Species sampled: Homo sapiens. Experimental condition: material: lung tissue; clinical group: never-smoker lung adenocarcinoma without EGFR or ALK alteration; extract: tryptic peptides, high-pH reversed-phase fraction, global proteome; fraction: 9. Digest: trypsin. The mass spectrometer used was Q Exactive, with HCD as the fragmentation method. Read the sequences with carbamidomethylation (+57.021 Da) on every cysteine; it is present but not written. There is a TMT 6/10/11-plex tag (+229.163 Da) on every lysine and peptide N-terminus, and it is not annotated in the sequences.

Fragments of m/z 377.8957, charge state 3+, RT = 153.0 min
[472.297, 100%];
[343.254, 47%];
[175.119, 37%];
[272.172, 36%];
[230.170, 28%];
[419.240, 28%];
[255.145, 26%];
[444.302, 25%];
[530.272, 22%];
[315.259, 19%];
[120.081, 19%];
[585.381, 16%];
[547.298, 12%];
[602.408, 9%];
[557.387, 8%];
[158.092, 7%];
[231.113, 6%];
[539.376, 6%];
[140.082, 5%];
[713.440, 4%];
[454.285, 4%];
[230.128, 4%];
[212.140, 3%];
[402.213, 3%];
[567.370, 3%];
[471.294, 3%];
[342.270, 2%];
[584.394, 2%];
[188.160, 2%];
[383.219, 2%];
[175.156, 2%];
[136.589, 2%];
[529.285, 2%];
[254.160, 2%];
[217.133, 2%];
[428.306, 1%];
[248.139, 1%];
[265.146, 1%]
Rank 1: LELQFPR, 99%
Mods: only the fixed ones | Precursor error: +0.2 ppm | Cleavages seen: 6 of 6 | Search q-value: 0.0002 | Source protein: Nestin (NES, P48681) | Protein's organism: Homo sapiens | Order not fixed by the main ion series: none
Fragment assignments:
120.081  imm(F)
136.589  y2^2+
158.092  y1-NH3
175.119  y1
230.170  cleaved tag
254.160  y2-H2O
255.145  y2-NH3
272.172  y2
315.259  a1
343.254  b1
402.213  y3-NH3
419.240  y3
444.302  a2
454.285  b2-H2O
472.297  b2
529.285  y4-H2O
530.272  y4-NH3
547.298  y4
557.387  a3
567.370  b3-H2O
585.381  b3
713.440  b4